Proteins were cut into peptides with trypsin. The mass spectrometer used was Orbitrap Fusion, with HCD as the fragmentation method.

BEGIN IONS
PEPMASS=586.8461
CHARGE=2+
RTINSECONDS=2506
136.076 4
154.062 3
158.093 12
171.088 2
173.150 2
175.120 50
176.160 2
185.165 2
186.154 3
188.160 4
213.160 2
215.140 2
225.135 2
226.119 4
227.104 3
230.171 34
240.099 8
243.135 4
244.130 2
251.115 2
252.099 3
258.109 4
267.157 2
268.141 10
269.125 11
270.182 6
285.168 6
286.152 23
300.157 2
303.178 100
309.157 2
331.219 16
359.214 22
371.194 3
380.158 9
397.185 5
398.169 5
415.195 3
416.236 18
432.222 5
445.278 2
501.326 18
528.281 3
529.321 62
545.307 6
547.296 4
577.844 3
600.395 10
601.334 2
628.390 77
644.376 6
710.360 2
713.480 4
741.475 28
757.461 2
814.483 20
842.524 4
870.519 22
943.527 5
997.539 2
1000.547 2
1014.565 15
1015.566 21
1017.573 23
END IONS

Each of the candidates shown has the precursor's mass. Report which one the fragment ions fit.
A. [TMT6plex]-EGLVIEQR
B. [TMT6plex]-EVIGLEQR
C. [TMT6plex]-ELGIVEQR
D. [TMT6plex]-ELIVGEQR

It's A: [TMT6plex]-EGLVIEQR. Ion types: b and y; matched: 13 for A, 9 for B, 9 for C and 7 for D.

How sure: 99%
Peak identities: {"158.093": "y1-17", "175.120": "y1", "185.165": "internal-LV-28", "213.160": "internal-LV", "215.140": "internal-IE-28", "230.171": "cleaved tag", "240.099": "internal-EQ-18", "243.135": "internal-IE", "258.109": "internal-EQ", "270.182": "internal-GLV", "285.168": "y2-18", "286.152": "y2-17", "303.178": "y2", "331.219": "a1", "359.214": "b1", "371.194": "internal-IEQ", "415.195": "y3-17", "416.236": "b2", "432.222": "y3", "501.326": "a3", "528.281": "y4-17", "529.321": "b3", "545.307": "y4", "577.844": "p-18^2", "600.395": "a4", "628.390": "b4", "644.376": "y5", "713.480": "a5", "741.475": "b5", "757.461": "y6", "814.483": "y7", "842.524": "a6", "870.519": "b6"}